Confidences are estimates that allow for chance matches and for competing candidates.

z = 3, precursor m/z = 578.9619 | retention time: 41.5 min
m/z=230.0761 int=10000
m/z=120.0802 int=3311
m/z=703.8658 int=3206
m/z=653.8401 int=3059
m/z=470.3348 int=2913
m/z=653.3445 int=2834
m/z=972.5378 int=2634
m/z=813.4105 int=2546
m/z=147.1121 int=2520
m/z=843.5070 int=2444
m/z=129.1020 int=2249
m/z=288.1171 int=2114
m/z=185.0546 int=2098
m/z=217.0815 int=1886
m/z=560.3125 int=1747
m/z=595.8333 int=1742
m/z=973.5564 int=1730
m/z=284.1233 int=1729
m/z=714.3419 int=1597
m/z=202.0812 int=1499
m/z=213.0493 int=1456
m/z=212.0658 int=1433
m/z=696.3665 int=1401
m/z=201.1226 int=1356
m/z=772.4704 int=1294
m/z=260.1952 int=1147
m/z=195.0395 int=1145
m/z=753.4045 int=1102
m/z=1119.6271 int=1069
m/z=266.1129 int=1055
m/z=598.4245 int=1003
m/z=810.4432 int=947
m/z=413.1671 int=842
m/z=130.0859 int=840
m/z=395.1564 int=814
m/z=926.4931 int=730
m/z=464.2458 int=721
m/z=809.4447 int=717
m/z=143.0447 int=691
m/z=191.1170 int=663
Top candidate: DNVTDAFEAC(pam)KPLLK
Certainty: 90%
Molecular formula: C76H123N19O25S | Calculated monoisotopic mass: 1733.8658 Da | Mass error: -1.1 ppm | Backbone bonds with an ion: 12 of 14 | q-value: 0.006 | From protein: Guanyl-specific ribonuclease pgl-3 (pgl-3, G5EBV6) | Position in protein: 191-205 | Neutral mass: 1733.864 Da | Residues the ladder does not order: D1-N2, P12-L13
Assigned peaks:
m/z=230.0761 int=10000 label=b2
m/z=120.0802 int=3311 label=imm(F)
m/z=703.8658 int=3206 label=y12^2+
m/z=653.8401 int=3059 label=y11^2+ isotope
m/z=470.3348 int=2913 label=y4
m/z=653.3445 int=2834 label=y11^2+
m/z=972.5378 int=2634 label=y8
m/z=813.4105 int=2546 label=?
m/z=147.1121 int=2520 label=y1
m/z=843.5070 int=2444 label=y7
m/z=129.1020 int=2249 label=y1-H2O
m/z=288.1171 int=2114 label=TDA internal
m/z=185.0546 int=2098 label=?
m/z=217.0815 int=1886 label=TD internal
m/z=560.3125 int=1747 label=y9^2+
m/z=595.8333 int=1742 label=y10^2+
m/z=973.5564 int=1730 label=?
m/z=284.1233 int=1729 label=?
m/z=714.3419 int=1597 label=?
m/z=202.0812 int=1499 label=a2
m/z=213.0493 int=1456 label=b2-NH3
m/z=212.0658 int=1433 label=b2-H2O
m/z=696.3665 int=1401 label=?
m/z=201.1226 int=1356 label=VT internal
m/z=772.4704 int=1294 label=y6
m/z=260.1952 int=1147 label=y2
m/z=195.0395 int=1145 label=?
m/z=753.4045 int=1102 label=y13^2+
m/z=1119.6271 int=1069 label=y9
m/z=266.1129 int=1055 label=?
m/z=598.4245 int=1003 label=y5
m/z=810.4432 int=947 label=?
m/z=413.1671 int=842 label=b4-NH3
m/z=130.0859 int=840 label=y1-NH3
m/z=395.1564 int=814 label=?
m/z=926.4931 int=730 label=?
m/z=464.2458 int=721 label=?
m/z=809.4447 int=717 label=?
m/z=143.0447 int=691 label=?
m/z=191.1170 int=663 label=?

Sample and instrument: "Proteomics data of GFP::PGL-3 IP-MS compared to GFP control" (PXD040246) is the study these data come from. The sample material stems from Caenorhabditis elegans. The sample: material: embryos; treatment: heat stress (26 °C); extract: GFP-Trap immunoprecipitation. The protein sample was treated with trypsin for digestion. The peptide ions were fragmented by HCD; the mass spectrometer was Orbitrap Exploris 480.